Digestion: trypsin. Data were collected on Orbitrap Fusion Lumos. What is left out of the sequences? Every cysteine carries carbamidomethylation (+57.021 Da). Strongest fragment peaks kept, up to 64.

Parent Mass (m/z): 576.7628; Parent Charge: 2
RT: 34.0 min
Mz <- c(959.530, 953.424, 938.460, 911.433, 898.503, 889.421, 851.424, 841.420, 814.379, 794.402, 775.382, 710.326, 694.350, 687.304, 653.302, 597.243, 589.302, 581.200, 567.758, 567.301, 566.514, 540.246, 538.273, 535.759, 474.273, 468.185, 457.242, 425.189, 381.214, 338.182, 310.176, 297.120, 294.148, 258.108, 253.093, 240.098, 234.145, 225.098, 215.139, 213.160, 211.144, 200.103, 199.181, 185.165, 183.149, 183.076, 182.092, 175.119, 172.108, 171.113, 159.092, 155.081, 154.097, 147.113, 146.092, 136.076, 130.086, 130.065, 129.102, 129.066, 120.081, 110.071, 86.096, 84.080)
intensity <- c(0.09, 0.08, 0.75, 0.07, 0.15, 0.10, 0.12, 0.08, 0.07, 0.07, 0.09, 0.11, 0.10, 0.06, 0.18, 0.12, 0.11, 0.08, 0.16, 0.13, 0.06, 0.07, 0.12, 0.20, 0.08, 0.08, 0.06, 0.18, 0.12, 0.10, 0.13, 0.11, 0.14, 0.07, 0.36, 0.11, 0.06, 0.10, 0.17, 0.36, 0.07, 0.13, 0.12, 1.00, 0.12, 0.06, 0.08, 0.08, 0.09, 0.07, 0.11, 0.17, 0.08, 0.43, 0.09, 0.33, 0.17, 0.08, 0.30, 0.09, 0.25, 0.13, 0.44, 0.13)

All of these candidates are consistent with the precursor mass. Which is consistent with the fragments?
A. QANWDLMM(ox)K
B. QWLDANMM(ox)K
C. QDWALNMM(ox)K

The answer is A. How many b and y ions does each candidate match? 7 for A, 3 for B and 3 for C.

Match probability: 95%
Assigned peaks: 84.080: immonium K-NH3; 86.096: immonium L/I; 129.102: y1-H2O; 130.086: y1-NH3; 147.113: y1; 159.092: immonium W; 172.108: a2; 182.092: b2-H2O; 183.076: b2-NH3; 200.103: b2; 294.148: y2; 297.120: b3-NH3; 425.189: y3; 474.273: y4-CH4SO; 538.273: y4; 567.758: precursor-H2O²⁺; 589.302: y5-CH4SO; 597.243: b5-H2O; 653.302: y5; 710.326: b6-H2O; 775.382: y6-CH4SO; 889.421: y7-CH4SO; 953.424: y7
Probably mixed in: DHSGAILFYK (2+, m/z 575.80): 253.093: b2; 310.176: y2; 457.242: y3; 468.185: b5; 694.350: b7; 841.420: b8; 898.503: y8